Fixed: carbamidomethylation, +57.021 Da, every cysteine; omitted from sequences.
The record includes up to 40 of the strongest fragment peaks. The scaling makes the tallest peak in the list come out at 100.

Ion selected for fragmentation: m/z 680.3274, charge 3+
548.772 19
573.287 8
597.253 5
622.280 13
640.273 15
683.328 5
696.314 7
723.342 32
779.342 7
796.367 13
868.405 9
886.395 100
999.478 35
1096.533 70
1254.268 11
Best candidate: NYSQFVGFPIYTW(+31.99)QEK
Match confidence: 40%
Fragment assignments: [(548.772, "y8^2+"), (622.280, "y4"), (640.273, "b5"), (723.342, "y5"), (779.342, "b7-17"), (796.367, "b7"), (886.395, "y6"), (999.478, "y7"), (1096.533, "y8")]

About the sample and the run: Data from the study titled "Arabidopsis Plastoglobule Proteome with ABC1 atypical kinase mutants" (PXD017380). The sample was taken from Arabidopsis thaliana. Sample conditions: strain: Col-0; time: 2.5 weeks growth; medium: soil, 16 hour photoperiod. Proteins were subjected to digestion with trypsin. Spectra were acquired on Q Exactive.